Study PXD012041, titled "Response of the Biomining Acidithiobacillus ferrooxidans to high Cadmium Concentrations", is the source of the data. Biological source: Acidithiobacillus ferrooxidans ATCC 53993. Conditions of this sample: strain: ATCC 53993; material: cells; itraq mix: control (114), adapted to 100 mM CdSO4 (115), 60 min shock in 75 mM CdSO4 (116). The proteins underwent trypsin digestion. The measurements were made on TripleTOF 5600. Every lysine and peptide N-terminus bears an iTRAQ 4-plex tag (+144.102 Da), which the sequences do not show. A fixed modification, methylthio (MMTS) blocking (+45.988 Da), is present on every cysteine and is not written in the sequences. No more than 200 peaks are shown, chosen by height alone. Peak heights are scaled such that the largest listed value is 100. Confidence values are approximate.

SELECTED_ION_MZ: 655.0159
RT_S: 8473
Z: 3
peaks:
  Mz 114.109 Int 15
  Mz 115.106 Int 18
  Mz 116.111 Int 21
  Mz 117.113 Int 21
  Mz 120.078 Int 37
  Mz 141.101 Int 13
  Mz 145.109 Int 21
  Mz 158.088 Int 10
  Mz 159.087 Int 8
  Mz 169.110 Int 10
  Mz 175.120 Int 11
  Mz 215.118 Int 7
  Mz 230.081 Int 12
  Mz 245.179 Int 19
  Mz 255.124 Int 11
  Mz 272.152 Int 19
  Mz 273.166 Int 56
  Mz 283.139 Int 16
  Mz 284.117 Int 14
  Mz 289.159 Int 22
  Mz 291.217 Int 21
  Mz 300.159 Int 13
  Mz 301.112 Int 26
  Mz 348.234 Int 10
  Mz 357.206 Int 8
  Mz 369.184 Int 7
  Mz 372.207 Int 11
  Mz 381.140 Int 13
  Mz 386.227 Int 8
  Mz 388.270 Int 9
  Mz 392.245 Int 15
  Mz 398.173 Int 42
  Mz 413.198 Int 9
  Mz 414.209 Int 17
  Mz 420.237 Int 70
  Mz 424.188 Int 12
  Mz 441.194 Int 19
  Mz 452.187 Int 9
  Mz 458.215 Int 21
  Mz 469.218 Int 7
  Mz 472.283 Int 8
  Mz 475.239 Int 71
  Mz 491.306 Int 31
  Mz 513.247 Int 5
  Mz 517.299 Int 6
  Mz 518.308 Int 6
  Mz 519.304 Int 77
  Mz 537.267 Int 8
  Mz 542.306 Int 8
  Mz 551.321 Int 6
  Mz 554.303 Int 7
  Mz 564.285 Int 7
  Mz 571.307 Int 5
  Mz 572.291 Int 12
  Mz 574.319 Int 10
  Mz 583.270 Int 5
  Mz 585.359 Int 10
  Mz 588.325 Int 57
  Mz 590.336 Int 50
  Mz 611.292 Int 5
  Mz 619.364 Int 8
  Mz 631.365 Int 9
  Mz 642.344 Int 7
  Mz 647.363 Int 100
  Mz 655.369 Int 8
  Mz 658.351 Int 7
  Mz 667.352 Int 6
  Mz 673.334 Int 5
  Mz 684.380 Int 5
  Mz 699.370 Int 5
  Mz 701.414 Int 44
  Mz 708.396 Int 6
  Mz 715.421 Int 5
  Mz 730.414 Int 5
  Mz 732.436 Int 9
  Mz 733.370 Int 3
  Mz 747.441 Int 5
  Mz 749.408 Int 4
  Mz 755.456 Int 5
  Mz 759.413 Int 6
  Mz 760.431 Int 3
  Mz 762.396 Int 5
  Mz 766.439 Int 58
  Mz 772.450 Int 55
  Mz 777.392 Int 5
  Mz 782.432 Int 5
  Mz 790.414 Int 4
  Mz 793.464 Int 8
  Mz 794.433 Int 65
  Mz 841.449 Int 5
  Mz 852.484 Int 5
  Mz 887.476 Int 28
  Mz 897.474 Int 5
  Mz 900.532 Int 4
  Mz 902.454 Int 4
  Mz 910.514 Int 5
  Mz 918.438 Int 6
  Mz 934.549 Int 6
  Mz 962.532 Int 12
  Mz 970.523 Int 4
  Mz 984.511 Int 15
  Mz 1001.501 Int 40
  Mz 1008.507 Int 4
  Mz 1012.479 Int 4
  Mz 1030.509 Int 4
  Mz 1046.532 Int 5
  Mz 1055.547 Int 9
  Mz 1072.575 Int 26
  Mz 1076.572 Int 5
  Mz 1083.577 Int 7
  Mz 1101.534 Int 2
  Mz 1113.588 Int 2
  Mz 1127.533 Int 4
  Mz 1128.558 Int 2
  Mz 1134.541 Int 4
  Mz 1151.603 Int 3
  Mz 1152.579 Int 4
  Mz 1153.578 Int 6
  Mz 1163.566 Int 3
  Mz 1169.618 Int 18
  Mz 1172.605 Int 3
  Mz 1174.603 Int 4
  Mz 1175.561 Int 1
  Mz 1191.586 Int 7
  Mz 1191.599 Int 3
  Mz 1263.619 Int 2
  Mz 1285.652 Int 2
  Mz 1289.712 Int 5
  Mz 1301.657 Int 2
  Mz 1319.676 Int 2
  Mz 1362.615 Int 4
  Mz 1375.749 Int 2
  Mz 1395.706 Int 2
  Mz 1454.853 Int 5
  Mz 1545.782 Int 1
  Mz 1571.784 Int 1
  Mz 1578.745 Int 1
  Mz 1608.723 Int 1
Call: QFVAGFPANDALLWGGR
Match confidence: 0.99
Theoretical neutral mass: 1962.0234 Da
Error: +1.3 ppm
Backbone bonds with an ion: 15 of 16
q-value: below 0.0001
From protein: ATP-binding protein (DN052_04320, A0A2W1K5Q9)
Measured neutral mass: 1962.026 Da
Residues whose order the peaks leave open: none
Annotated peaks:
114.109	reporter
115.106	reporter
116.111	reporter
117.113	reporter
120.078	F immonium
145.109	tag ion
175.120	y1+
215.118	y2-NH3+
273.166	b1+
283.139	PAN internal
289.159	y3+
301.112	AND internal
392.245	a2+
420.237	b2+
458.215	y4-NH3+
475.239	y4+
491.306	a3+
519.304	b3+
571.307	y5-NH3+
588.325	y5+
590.336	b4+
619.364	a5+
647.363	b5+
684.380	y6-NH3+
701.414	y6+
766.439	a6+
772.450	y7+
777.392	b6-NH3+
794.433	b6+
887.476	y8+
962.532	b8+
1001.501	y9+
1055.547	y10-NH3+
1072.575	y10+
1076.572	b9+
1151.603	y11-H2O+
1152.579	y11-NH3+
1169.618	y11+
1191.586	b10+